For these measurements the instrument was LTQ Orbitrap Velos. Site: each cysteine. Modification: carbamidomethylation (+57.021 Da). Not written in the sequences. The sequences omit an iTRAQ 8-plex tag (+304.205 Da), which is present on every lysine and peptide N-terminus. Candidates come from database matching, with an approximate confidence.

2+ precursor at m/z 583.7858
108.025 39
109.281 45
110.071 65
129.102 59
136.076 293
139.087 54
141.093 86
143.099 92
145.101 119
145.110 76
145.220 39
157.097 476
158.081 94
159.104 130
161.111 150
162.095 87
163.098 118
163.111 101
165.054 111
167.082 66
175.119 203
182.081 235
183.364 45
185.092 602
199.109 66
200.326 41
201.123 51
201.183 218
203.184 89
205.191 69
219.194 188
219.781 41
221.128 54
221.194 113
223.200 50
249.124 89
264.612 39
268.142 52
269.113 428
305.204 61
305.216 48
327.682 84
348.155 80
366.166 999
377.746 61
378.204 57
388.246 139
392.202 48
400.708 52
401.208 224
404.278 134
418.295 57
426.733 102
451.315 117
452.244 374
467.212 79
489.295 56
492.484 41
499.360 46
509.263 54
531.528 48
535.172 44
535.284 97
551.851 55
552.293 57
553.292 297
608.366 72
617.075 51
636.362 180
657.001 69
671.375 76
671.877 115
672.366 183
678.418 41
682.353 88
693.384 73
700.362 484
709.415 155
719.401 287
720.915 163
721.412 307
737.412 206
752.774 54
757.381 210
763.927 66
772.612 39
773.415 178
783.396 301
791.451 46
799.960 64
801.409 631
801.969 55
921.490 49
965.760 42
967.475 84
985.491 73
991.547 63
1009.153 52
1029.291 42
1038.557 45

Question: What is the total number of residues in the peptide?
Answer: Length: 7 residues.

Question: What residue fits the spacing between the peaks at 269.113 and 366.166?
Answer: The gap comes to 97.053. The residue that fits is proline (P), residue mass 97.053.

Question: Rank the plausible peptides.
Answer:
1. M(ox)TFTPSY - 0.99

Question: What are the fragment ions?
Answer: {"Y immonium": 136.076, "y1": 182.081, "y2": 269.113, "cleaved tag": 305.216, "y3-H2O": 348.155, "y3": 366.166, "b1": 452.244, "y4": 467.212, "b2-CH4SO": 489.295, "b2-H2O": 535.284, "b2": 553.292, "b3-CH4SO": 636.362, "a3": 672.366, "b3-H2O": 682.353, "b3": 700.362, "b4-CH4SO": 737.412, "a4": 773.415, "b4-H2O": 783.396, "b4": 801.409, "b6-CH4SO": 921.490, "b6-H2O": 967.475, "b6": 985.491}

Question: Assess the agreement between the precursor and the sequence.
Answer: The computed m/z is 583.7889; the error is therefore -5.3 ppm.

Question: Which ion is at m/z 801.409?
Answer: Peak m/z 801.409 -> b4: the first 4 residues (MTFT), charge 1+.

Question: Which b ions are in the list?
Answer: b1, b2, b3, b4 and b6.

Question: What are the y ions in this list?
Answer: y1, y2, y3 and y4.